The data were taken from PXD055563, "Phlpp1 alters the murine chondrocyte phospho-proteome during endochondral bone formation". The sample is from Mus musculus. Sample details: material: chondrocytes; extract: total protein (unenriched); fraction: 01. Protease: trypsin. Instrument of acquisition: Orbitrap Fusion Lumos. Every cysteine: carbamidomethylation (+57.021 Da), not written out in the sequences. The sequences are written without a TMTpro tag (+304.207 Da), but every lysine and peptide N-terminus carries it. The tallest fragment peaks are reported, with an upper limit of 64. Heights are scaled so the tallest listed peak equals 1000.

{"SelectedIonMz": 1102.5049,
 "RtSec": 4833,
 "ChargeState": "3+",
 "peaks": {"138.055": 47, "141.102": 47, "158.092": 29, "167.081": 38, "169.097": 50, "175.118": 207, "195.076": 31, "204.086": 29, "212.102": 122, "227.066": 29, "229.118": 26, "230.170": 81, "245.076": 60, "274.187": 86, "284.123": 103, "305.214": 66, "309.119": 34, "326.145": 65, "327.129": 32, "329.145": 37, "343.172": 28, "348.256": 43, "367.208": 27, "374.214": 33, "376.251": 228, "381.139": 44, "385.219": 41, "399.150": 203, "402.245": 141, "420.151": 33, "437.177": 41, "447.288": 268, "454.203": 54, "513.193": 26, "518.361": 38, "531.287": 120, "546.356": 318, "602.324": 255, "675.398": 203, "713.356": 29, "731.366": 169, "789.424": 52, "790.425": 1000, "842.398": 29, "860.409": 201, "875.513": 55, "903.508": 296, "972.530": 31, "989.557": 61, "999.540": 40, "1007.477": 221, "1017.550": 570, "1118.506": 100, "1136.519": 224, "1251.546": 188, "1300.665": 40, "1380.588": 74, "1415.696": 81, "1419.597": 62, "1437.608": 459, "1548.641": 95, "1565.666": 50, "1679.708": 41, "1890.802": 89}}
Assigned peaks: y1 175.12; y2 274.19; y3 402.25; y4 531.29; y5 602.32; y6 731.37; y7 860.41; y8 1007.48; y9 1136.52; y10 1251.55; y11 1380.59; y12 1437.61; y13 1565.67; y14 1679.71; y16 1890.80; b1 376.25; b2 447.29; b3 546.36; b4 675.40; b5 790.43; b6 903.51; b7 1017.55; b10 1300.67; b11 1415.70; y1-NH3 158.09; y3-NH3 385.22; y6-H2O 713.36; y7-H2O 842.40; y9-H2O 1118.51; y12-H2O 1419.60; y13-NH3 1548.64; b7-H2O 999.54; a1 348.26; a3 518.36; a6 875.51; a7 989.56; internal-PA-CO 141.10; internal-PA 169.10; internal-NP 212.10; internal-ED-H2O 227.07; internal-VE 229.12; internal-ED 245.08; internal-PAD 284.12; internal-PNN 326.15; internal-DPN 327.13; internal-AEQ 329.15; internal-PADD 399.15; internal-PNNQ 454.20; intact tag 305.21
Peptide call: AAVEDINPADDPNNQGEDEFEEAEQVR
Estimated probability: 0.99
Elemental formula: C131[13C]7H210N36[15N]2O56
Theoretical neutral mass: 3304.4928 Da
Mass error: +0.0 ppm
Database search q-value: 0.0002
Order not shown by the fragments: P8-D10, P12-N13